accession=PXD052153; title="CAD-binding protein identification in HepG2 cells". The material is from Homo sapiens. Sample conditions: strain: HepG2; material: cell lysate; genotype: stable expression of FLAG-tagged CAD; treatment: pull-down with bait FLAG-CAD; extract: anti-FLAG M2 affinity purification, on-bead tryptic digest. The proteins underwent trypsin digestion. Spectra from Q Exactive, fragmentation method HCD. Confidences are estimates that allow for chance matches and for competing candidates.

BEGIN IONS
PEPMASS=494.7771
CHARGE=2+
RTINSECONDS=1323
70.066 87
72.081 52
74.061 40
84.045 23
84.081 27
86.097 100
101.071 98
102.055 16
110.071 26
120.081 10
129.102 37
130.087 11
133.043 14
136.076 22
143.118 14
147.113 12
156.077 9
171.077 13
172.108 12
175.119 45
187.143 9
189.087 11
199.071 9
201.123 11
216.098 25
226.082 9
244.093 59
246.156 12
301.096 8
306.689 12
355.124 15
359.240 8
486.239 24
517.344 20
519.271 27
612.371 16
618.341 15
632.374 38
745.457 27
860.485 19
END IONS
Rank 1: (+57.02)-ADIDLTKR
Estimated confidence: leaning
Alternatives: n/a
Identified fragments: y1 (175.12); y4 (517.34); y5 (632.37); y6 (745.46); y7 (860.49); b2 (244.09); b2-18 (226.08); a1 (101.07); a2 (216.10); imm T (74.06); imm K-17 (84.08); imm L/I (86.10)